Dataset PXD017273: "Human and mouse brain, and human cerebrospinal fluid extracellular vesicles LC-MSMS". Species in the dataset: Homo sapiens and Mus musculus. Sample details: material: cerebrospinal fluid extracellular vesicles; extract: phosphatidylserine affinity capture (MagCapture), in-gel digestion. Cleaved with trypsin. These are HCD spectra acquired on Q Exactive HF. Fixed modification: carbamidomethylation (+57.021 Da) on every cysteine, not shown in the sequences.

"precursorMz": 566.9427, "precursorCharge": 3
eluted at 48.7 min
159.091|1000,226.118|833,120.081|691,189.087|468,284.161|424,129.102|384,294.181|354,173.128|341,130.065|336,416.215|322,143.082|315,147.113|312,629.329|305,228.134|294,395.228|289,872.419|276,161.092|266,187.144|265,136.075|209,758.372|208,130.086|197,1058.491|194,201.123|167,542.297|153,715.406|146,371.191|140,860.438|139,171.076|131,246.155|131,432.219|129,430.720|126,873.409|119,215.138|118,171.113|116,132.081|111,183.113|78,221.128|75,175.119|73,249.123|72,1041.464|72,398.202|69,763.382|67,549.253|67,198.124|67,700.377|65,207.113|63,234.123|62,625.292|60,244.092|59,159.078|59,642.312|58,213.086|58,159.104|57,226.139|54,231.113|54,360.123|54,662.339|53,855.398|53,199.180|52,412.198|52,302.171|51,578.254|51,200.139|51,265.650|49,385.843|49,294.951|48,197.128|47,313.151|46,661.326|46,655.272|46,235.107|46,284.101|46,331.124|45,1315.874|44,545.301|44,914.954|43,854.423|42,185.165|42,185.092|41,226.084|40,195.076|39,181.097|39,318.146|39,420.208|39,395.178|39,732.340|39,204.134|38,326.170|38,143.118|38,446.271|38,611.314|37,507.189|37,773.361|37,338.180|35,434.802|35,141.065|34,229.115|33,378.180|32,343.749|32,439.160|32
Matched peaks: {"y(1) +K": 147.113, "y(2) +F": 294.181, "y(3) +T": 395.228, "y(4) +F": 542.297, "y(5) +S": 629.329, "y(6) +E": 758.372, "y(7) +N": 872.419, "y(8) +W": 1058.491, "y(10)(2+) +PQ": 642.312, "b(2) +ST": 189.087, "b(3) +L": 302.171, "b(4) +N": 416.215, "y(1)-H2O": 129.102, "y(1)-NH3": 130.086, "y(5)-H2O": 611.314, "y(8)-NH3": 1041.464, "b(2)-H2O": 171.076, "b(3)-H2O": 284.161, "b(4)-H2O": 398.202, "a(2)": 161.092, "internal TL-CO": 187.144, "internal TL-H2O": 197.128, "internal PQ-CO": 198.124, "internal LN-CO": 200.139, "internal SF-CO": 207.113, "internal TL": 215.138, "internal FT-CO": 221.128, "internal NE-H2O": 226.084, "internal PQ": 226.118, "internal LN": 228.134, "internal FT-H2O": 231.113, "internal SF": 235.107, "internal NE": 244.092, "internal FT": 249.123, "internal NES": 331.124, "internal PQW": 412.198, "imm(F)": 120.081, "imm(W)": 159.091}
Assignment: STLNPQWNESFTFK (prob. 99%)
Formula: C78H111N19O24
Precursor mass error: +0.8 ppm
Explained intensity: 64%
Backbone bonds with an ion: 11 of 13
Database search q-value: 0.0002
Measured neutral mass: 1697.806 Da